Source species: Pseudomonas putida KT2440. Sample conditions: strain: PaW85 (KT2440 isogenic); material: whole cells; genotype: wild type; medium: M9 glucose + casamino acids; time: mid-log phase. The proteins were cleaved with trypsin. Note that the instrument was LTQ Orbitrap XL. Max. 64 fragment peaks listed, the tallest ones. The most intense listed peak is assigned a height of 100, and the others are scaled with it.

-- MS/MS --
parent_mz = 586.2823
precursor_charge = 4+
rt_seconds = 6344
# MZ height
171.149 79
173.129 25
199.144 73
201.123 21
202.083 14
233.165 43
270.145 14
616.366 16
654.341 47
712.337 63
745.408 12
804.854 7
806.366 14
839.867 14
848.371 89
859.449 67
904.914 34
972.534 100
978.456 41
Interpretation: LSSVFLSSTNHEEEQPC(cam)HLK
ID confidence: 0.90
Other possibilities: none
Mods: carbamidomethylation on C17; Calculated monoisotopic mass: 2341.1009 Da; Mass error: -0.3 ppm; Explained intensity: 36%; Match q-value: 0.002; Organism: Pseudomonas putida
Fragment assignments:
654.34 y5
804.85 y13^2
848.37 y14^2
904.91 y15^2
978.46 y16^2
201.12 b2
270.15 b3-18
173.13 a2